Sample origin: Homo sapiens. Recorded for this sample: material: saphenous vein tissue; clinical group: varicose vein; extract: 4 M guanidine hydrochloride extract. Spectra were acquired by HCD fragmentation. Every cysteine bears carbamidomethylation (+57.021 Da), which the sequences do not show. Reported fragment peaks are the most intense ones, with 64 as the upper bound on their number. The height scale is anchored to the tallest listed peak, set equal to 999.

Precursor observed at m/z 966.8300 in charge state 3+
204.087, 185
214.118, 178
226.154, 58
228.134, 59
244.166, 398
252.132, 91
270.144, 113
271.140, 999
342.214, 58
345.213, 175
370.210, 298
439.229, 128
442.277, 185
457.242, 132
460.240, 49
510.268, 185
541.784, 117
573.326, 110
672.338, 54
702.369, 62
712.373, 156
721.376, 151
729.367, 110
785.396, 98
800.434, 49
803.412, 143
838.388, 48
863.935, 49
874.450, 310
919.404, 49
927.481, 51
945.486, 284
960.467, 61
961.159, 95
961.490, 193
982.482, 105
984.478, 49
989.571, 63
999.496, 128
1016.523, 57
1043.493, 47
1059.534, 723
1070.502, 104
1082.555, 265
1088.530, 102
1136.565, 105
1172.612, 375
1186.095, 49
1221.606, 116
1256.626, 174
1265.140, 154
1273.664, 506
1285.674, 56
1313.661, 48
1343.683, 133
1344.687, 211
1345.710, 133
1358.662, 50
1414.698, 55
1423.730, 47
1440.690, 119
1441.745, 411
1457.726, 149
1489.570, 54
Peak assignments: b2 (214.118) | y2-H2O (226.154) | internal IN (228.134) | y2 (244.166) | internal PAT-H2O (252.132) | internal PAT (270.144) | b3 (271.140) | a4 (342.214) | y3 (345.213) | b4 (370.210) | b5-H2O (439.229) | b5 (457.242) | y4 (460.240) | b6-H2O (510.268) | y5 (573.326) | b13++ (672.338) | y6 (702.369) | y14-H2O++ (712.373) | y14++ (721.376) | b14++ (729.367) | y7-H2O (785.396) | y7 (803.412) | b17++ (863.935) | y8 (874.450) | y9-H2O (927.481) | y9 (945.486) | parent-NH3+++ (961.159) | parent-NH3+++ isotope (961.490) | b10-NH3 (982.482) | b10 (999.496) | y10 (1059.534) | y21++ (1136.565) | y11 (1172.612) | y22++ (1186.095) | y23++ (1221.606) | b12 (1256.626) | y24++ (1265.140) | y12 (1273.664) | b13 (1343.683) | y13 (1344.687) | y14-H2O (1423.730) | b14-NH3 (1440.690) | y14 (1441.745) | b14 (1457.726)
Proposed peptide: (carb)-GIGVSAVKEDKESNPATINAATELDTPK (99%)
Formula: C122H204N34O47; Calculated monoisotopic mass: 2897.4618 Da; Error: +2.2 ppm; Intensity explained: 82%; Backbone bonds with an ion: 22 of 27; Protein match: Tenascin (TNC, P24821)